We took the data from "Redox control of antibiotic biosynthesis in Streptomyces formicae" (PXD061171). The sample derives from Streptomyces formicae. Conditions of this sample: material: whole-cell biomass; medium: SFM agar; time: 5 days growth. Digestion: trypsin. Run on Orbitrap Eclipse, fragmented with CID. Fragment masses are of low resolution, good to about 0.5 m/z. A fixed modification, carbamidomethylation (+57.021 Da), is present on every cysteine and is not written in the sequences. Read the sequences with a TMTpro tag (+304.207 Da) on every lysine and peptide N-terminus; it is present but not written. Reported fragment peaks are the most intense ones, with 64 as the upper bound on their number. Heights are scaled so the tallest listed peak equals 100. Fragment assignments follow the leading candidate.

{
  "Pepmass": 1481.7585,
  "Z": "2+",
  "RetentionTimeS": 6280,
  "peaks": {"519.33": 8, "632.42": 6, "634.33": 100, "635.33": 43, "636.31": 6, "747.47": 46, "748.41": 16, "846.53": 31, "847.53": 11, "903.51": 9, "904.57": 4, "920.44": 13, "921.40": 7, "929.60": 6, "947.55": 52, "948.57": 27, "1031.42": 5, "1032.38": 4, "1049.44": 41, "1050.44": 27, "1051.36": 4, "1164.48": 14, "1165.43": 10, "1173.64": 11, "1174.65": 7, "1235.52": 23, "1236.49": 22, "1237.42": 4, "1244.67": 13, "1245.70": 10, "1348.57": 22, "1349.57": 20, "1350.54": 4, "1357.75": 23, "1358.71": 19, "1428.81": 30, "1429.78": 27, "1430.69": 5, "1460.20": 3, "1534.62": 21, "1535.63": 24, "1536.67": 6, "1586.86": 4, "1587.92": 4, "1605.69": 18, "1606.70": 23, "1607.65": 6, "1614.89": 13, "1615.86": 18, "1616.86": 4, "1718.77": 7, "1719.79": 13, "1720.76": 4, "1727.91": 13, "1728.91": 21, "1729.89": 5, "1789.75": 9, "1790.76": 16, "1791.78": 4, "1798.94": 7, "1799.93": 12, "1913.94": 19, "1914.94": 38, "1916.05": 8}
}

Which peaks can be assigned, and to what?
634.33: y6+, 920.44: y9+, 1049.44: y10+, 1164.48: y11+, 1235.52: y12+, 1348.57: y13+, 1534.62: y14+, 1605.69: y15+, 1718.77: y16+, 1789.75: y17+, 519.33: b2+, 632.42: b3+, 747.47: b4+, 846.53: b5+, 947.55: b6+, 1173.64: b8+, 1244.67: b9+, 1357.75: b10+, 1428.81: b11+, 1614.89: b12+, 1727.91: b13+, 1798.94: b14+, 1913.94: b15+, 1031.42: y10-H2O+, 929.60: b6-H2O+, 1586.86: a12+, 635.33: y6+ 13C, 748.41: b4+ 13C, 847.53: b5+ 13C, 921.40: y9+ 13C, 948.57: b6+ 13C, 1050.44: y10+ 13C, 1165.43: y11+ 13C, 1174.65: b8+ 13C, 1236.49: y12+ 13C, 1245.70: b9+ 13C, 1349.57: y13+ 13C, 1358.71: b10+ 13C, 1429.78: b11+ 13C, 1535.63: y14+ 13C

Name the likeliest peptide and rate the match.
  LTLDVTPEALAWLADEGNDPAYGAR (secure, 99%)

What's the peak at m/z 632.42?
m/z 632.42 is assigned as b3+, that is, the first 3 residues (LTL), charge 1+.

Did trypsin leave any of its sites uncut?
No, none.